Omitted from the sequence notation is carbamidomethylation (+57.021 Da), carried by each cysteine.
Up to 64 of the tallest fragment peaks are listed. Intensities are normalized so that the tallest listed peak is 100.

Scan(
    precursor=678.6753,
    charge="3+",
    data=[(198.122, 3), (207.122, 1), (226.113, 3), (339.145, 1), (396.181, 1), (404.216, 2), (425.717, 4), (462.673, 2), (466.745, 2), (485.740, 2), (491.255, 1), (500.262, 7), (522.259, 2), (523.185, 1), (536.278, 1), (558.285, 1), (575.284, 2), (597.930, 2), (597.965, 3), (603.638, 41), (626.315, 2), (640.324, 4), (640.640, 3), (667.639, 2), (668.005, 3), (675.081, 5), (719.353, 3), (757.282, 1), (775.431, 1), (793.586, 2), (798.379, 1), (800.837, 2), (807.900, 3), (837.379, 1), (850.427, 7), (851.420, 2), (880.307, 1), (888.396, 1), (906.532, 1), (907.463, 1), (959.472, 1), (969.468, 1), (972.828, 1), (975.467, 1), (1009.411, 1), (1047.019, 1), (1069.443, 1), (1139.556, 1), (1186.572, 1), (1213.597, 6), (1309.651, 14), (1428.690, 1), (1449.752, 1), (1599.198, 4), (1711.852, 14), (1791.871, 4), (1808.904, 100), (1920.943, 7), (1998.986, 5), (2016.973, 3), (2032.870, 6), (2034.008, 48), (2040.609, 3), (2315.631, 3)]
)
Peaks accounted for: 1808.904 (y16); 2034.008 (precursor); 603.638 (y16³⁺); 1309.651 (y11); 1711.852 (y15); 850.427 (y7); 500.262 (internal PPAPH); 425.717 (y7²⁺); 1791.871 (y16-NH3); 807.900 (y14²⁺); 198.122 (a2)
Rank 1: PQPPAPHPPQHPQNQAHR
Posterior probability: 90%
Theoretical neutral mass: 2033.0092 Da | Error: -2.5 ppm | Cleavages seen: 5 of 17 | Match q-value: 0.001 | Species: Mus musculus | Precursor neutral mass: 2033.004 Da

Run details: Sample organism: Mus musculus. Sample conditions: material: sperm from caudal epididymis; time: 8 weeks old; multiplexed genotypes: Tmem232 knockout and wild type. Proteolysis: trypsin. Spectrometer: timsTOF Pro. Multiply charged fragments may be listed at their singly charged m/z, since the data were charge-deconvoluted.